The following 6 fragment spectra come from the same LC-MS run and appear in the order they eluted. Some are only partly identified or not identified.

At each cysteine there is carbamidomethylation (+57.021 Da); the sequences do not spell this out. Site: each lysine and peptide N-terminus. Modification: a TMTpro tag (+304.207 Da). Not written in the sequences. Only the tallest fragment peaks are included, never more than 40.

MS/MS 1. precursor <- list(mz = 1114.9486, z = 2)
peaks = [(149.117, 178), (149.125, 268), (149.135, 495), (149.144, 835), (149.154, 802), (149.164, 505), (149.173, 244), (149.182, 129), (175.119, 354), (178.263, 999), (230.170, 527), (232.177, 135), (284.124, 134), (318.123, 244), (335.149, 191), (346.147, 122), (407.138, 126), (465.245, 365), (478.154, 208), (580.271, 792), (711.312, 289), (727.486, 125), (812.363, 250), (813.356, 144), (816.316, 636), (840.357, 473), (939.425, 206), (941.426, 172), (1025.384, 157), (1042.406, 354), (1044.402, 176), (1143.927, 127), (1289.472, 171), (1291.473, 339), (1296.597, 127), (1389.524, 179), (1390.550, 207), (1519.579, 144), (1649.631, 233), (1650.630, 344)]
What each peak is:
* 175.119 = y1+
* 335.149 = y2+
* 816.316 = y6+
* 1042.406 = y8+
* 1289.472 = y10+
* 465.245 = b1+
* 580.271 = b2+
* 711.312 = b3+
* 840.357 = b4+
* 939.425 = b5+
* 318.123 = y2-NH3+
* 478.154 = y3-NH3+
* 1025.384 = y8-NH3+
* 812.363 = a4+
* 284.124 = int(PEG)
Rank 1: CDMEVSCPEGYTCCR as its M+1 isotope
Chance of being right: 0.99
Mods: only the fixed ones
Monoisotopic mass: 2226.8797 Da
Neutral mass: 2227.883 Da (M+1 peak)

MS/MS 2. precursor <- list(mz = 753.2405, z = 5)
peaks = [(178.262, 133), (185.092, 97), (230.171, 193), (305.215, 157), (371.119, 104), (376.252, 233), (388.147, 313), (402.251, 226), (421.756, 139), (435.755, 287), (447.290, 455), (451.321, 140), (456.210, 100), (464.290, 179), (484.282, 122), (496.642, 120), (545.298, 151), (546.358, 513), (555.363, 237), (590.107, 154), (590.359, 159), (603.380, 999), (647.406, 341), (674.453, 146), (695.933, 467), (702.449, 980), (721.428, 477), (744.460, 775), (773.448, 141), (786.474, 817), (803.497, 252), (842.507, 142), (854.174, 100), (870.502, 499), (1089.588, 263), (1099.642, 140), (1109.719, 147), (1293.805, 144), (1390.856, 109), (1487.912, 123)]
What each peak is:
* 451.321 = y1+
* 1109.719 = y4+
* 555.363 = y4++
* 1293.805 = y6+
* 647.406 = y6++
* 1390.856 = y7+
* 695.933 = y7++
* 464.290 = y7+++
* 1487.912 = y8+
* 744.460 = y8++
* 496.642 = y8+++
* 786.474 = y13+++
* 376.252 = b1+
* 447.290 = b2+
* 546.358 = b3+
* 603.380 = b4+
* 702.449 = b5+
* 803.497 = b6+
* 1089.588 = b9+
* 842.507 = b7-H2O+
* 674.453 = a5+
* 185.092 = int(PS)
* 388.147 = int(TGND)
* 773.448 = int(PNKE)
* 870.502 = int(PPNKE)
* 305.215 = whole tag
Rank 1: AAVGVTGNDITTPPNKEPPPSPEKK as its M+1 isotope
Chance of being right: 0.98
Mods: only the fixed ones
Monoisotopic mass: 3760.1517 Da
Neutral mass: 3761.166 Da (M+1 peak)

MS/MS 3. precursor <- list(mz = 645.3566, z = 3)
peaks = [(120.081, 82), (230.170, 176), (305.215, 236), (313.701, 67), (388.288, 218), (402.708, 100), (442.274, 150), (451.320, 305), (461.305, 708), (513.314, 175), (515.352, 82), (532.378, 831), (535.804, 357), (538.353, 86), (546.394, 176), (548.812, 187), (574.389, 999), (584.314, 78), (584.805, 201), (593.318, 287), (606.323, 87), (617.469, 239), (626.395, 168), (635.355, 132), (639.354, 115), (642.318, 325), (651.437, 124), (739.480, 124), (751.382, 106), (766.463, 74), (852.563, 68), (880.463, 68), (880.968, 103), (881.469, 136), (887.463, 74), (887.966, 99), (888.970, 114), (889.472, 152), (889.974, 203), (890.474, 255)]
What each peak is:
* 451.320 = y1+
* 538.353 = y2+
* 651.437 = y3+
* 402.708 = y4++
* 442.274 = b1+
* 513.314 = b2+
* 626.395 = b3+
* 313.701 = b3++
* 739.480 = b4+
* 852.563 = b5+
* 642.318 = b8++
* 639.354 = precursor-H2O+++
* 305.215 = whole tag
Rank 1: HALIIYDDLSK and a calcium ion in place of two protons (+37.947 Da), position not fixed by the fragments
Chance of being right: 0.90
Neutral mass: 1933.048 Da

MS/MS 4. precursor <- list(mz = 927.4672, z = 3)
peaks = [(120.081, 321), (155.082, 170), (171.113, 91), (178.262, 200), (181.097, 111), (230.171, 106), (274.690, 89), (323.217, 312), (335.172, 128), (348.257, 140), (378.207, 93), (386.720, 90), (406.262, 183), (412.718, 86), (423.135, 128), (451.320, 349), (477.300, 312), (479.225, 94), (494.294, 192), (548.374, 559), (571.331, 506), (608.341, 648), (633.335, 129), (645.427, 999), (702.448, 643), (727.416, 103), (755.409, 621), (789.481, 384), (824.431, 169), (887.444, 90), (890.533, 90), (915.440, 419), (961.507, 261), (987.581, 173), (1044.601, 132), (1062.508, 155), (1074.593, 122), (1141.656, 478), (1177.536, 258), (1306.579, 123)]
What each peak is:
* 451.320 = y1+
* 548.374 = y2+
* 274.690 = y2++
* 645.427 = y3+
* 323.217 = y3++
* 702.448 = y4+
* 789.481 = y5+
* 890.533 = y6+
* 987.581 = y7+
* 494.294 = y7++
* 1044.601 = y8+
* 1141.656 = y9+
* 571.331 = y9++
* 406.262 = b1+
* 477.300 = b2+
* 608.341 = b3+
* 755.409 = b4+
* 915.440 = b5+
* 1062.508 = b6+
* 1177.536 = b7+
* 1306.579 = b8+
* 727.416 = a4+
* 887.444 = a5+
* 155.082 = int(PG)
* 423.135 = int(CFD)
* 120.081 = F immonium
Rank 1: TAMFCFDEGSSTPGPTSGPPK as its M+1 isotope
Chance of being right: 0.90
Mods: only the fixed ones
Monoisotopic mass: 2778.3490 Da
Neutral mass: 2779.380 Da (M+1 peak)

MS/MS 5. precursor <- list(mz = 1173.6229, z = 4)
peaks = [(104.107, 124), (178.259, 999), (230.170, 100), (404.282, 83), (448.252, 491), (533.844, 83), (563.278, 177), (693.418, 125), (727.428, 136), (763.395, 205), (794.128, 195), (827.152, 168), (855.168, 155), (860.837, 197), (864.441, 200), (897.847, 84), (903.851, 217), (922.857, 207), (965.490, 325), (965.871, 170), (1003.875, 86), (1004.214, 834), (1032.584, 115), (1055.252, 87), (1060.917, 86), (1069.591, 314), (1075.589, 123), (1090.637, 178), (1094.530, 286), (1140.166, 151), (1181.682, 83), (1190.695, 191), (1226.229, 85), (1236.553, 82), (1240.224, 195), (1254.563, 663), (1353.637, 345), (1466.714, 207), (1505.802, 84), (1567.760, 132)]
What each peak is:
* 448.252 = y4+
* 563.278 = y5+
* 763.395 = y7+
* 864.441 = y8+
* 965.490 = y9+
* 1094.530 = y10+
* 1254.563 = y11+
* 1353.637 = y12+
* 1466.714 = y13+
* 1567.760 = y14+
* 404.282 = b1+
* 533.844 = b4++
* 1090.637 = b14++
* 727.428 = b14+++
* 1140.166 = b15++
* 1190.695 = b16++
* 794.128 = b16+++
* 1240.224 = b17++
* 827.152 = b17+++
* 860.837 = b18+++
* 903.851 = b19+++
* 922.857 = b20+++
* 965.871 = b21+++
* 1505.802 = b22++
* 1004.214 = b22+++
* 1075.589 = b24+++
* 1236.553 = y11-H2O+
* 1181.682 = b16-H2O++
Rank 1: VTEKPSIFSRPLTDVTVTEGEDLTLVCETTTVDSSVR as its M+1 isotope
Chance of being right: 0.99
Mods: only the fixed ones
Monoisotopic mass: 4689.4556 Da
Neutral mass: 4690.462 Da (M+1 peak)

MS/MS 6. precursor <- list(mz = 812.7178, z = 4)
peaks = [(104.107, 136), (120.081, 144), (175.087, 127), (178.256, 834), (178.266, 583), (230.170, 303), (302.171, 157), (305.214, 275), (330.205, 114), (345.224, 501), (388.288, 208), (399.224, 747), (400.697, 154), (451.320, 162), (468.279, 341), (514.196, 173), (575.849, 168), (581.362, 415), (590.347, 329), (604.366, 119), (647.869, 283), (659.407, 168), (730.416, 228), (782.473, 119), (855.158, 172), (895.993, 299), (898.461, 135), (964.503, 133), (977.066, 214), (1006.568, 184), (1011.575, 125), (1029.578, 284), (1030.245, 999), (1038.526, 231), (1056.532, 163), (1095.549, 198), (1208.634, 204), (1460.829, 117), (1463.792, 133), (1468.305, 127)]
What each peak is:
* 345.224 = y3+
* 647.869 = y9++
* 604.366 = b3+
* 305.214 = whole tag
Rank 1: LGELTGTVKESLDEVSKSDLGR as its M+2 isotope
Chance of being right: 0.60
Other contenders: something unlisted, 0.40
Neutral mass: 3246.842 Da (M+2 peak)

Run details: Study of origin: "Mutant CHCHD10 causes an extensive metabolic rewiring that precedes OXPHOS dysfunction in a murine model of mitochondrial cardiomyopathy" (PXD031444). Organism(s): Mus musculus. The sample: material: heart. Peptides were produced with trypsin as the protease. MS/MS on Orbitrap Fusion Lumos, fragmentation by HCD.